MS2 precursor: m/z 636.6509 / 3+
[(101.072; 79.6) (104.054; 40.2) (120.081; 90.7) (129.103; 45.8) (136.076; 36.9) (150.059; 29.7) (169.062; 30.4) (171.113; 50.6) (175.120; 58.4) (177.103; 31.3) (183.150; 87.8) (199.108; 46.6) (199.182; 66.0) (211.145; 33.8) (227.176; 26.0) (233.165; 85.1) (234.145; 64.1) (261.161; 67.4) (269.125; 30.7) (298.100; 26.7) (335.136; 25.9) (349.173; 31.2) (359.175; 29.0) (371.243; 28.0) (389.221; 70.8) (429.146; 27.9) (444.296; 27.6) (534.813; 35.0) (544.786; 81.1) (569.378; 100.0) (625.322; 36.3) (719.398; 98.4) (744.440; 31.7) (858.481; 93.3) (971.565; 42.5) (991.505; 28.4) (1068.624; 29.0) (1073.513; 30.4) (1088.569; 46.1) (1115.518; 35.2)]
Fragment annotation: y1 +R = 175.120; y3 +PV = 371.243; y6 +PHN = 719.398; y9 +GNT = 991.505; y10 +P = 1088.569; y10++ = 544.786; b2-H2O = 169.062; b4-H2O = 429.146; int. PGN = 269.125; Imm-M = 104.054; Imm-F = 120.081
Likeliest peptide: EGEMFLLPGNTPHNPVR
Chance of being right: 0.90
Alternative assignments: none found
Modifications: none
Chemical formula: C84H130N24O25S
Theoretical neutral mass: 1906.9360 Da
Precursor mass error: -2.7 ppm
Intensity explained: 29%
Bonds covered: 5 of 16
Taxon: Neurospora crassa
Residues the ladder does not order: E1-L7, G9-T11, P12-N14, P15-V16

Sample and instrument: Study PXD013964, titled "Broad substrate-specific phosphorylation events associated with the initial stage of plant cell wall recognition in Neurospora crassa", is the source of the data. Material from Neurospora crassa was analysed. Digestion enzyme: trypsin. Spectra from Q Exactive.